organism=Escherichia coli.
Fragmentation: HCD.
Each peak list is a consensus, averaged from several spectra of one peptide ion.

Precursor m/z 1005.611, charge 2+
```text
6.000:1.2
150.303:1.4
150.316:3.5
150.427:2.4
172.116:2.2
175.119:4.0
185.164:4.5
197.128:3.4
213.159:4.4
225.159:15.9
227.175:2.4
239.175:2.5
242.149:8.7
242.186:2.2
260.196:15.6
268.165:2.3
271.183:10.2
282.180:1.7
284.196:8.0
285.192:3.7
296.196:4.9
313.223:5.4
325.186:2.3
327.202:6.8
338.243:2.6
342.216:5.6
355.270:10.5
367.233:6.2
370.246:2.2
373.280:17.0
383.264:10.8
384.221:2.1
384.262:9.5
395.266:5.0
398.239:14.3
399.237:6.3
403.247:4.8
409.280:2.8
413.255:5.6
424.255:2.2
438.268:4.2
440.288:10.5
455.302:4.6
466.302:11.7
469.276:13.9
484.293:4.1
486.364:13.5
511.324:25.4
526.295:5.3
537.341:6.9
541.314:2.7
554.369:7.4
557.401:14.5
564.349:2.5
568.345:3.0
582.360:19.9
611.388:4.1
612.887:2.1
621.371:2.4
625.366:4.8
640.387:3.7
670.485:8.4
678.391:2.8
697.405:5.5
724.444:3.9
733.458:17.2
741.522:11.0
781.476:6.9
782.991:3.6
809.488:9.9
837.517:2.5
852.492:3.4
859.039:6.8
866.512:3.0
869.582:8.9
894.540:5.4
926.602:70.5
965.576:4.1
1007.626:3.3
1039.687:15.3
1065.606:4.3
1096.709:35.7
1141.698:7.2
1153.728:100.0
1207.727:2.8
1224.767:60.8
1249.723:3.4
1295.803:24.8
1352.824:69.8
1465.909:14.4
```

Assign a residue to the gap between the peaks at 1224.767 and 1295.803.
It works out to 71.036, which fits alanine (A) (residue mass 71.037).

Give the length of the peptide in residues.
Length: 21 residues.

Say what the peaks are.
185.16: internal VL-CO, 213.16: internal VL, 227.18: internal LL, 242.15: internal LGA, 242.19: y2-H2O, 260.20: y2, 284.20: internal AVL, 355.27: y3-H2O, 373.28: y3, 383.26: internal VAVL, 384.22: internal QALA, 486.36: y4, 557.40: y5, 612.89: y13^2, 640.39: b6-H2O, 670.49: y6, 697.41: b7-H2O, 733.46: y16^2, 741.52: y7, 782.99: y17^2, 869.58: y8, 926.60: y9, 1039.69: y10, 1096.71: y11, 1153.73: y12, 1224.77: y13, 1295.80: y14, 1352.82: y15, 1465.91: y16

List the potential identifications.
M[Oxidation]KVAVLGAAGGIGQALALLLK
Probability: 99%
Other possibilities: none

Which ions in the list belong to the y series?
y2, y3, y4, y5, y6, y7, y8, y9, y10, y11, y12, y13, y14, y15, y16 and y17.

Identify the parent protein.
Malate dehydrogenase (mdh, P61889), residues 1 to 21.

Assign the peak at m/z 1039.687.
The ion y10 gives the peak at m/z 1039.687; it corresponds to the last 10 residues (IGQALALLLK), charge 1+.